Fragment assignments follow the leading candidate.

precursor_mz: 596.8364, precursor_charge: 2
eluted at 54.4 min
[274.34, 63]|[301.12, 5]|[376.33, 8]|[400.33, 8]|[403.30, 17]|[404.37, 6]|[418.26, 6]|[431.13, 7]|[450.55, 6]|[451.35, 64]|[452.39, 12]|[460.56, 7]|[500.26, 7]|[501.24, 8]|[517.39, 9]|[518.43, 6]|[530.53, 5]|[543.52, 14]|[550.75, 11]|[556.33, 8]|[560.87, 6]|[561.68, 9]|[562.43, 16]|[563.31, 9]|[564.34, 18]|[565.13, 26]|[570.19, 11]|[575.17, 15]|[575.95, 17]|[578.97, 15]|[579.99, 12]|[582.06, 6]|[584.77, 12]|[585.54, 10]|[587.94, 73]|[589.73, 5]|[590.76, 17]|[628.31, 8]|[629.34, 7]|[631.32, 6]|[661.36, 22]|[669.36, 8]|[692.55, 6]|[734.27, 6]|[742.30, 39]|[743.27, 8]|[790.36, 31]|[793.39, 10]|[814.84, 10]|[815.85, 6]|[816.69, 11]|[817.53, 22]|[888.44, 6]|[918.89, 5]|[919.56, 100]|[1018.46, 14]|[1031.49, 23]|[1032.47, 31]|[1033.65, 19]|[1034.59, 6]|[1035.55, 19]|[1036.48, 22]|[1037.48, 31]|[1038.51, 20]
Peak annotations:
ion	m/z
y2 +VR	274.34
y3 +E	403.30
y5 +VE	631.32
y6 +W	817.53
b1 +[+304.2071]-A	376.33
b2 +W	562.43
b3 +V	661.36
b4 +E	790.36
b5 +E	919.56
b6 +V	1018.46
p-18^2+	587.94
y3 iso1	404.37
Top hit: [+304.2071]-AWVEEVR
Probability: 0.98
Molecular formula: C48[13C]7H86N12[15N]2O15; Mass error: +0.8 ppm; Explained intensity: 36%; From protein: Nucleolar protein 10 (NOL10, Q9BSC4); Residues: 556-562

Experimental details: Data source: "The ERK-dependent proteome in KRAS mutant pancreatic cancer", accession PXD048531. The sample analysed here came from Homo sapiens. Urea lysis, reduction/alkylation, LysC/trypsin digestion, TMTpro 16-plex labelling, high-pH RP fractionation (24 proteome fractions; Fe-NTA then TiO2 phosphoenrichment), nanoLC C18 120 min on Orbitrap Fusion Lumos, SPS-MS3 for proteome, HCD MS2 for phosphoproteome. Recorded for this sample: material: cultured cells; health: pancreatic ductal adenocarcinoma (KRAS mutant); extract: total peptides (global proteome); multiplexed conditions: SCH772984 1 uM vs vehicle (DMSO), 1 h and 24 h; fraction: 15. Digest: trypsin. Note that the data were acquired on Orbitrap Fusion Lumos with CID fragmentation. Fragment masses are of low resolution, good to about 0.5 m/z.